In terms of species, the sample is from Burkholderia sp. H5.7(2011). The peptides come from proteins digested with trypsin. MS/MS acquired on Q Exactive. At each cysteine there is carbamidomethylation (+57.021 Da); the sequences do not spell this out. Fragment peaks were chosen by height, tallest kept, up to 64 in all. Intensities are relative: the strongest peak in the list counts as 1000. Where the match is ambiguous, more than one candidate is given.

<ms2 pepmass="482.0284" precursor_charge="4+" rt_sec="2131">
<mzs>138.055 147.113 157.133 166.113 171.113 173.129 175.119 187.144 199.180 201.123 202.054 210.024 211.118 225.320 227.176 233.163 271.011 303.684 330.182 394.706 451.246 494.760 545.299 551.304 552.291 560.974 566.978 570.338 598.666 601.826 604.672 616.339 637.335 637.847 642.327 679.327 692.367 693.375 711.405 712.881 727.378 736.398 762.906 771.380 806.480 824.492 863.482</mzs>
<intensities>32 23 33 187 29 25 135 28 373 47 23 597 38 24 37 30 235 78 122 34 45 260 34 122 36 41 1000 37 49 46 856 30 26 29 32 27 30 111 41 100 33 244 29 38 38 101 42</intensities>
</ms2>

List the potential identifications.
LLARPTATLSLEAQERR [0.99]

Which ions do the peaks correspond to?
166.113 y2++
173.129 int. LS-CO
175.119 y1
199.180 a2
201.123 int. LS
227.176 b2
330.182 y5++
394.706 y6++
451.246 y7++
494.760 y8++
551.304 y9++
566.978 y15+++
601.826 y10++
604.672 y16+++
642.327 y5-NH3
736.398 y13++
771.380 y6-NH3
806.480 b8-H2O
824.492 b8

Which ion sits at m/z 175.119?
m/z 175.119 is y1: the last residue (R), charge 1+.

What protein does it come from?
RNA polymerase-binding transcription factor DksA (dksA, A0A081V866, Burkholderia cepacia), residues 113 to 129 (shared; other genes: 1).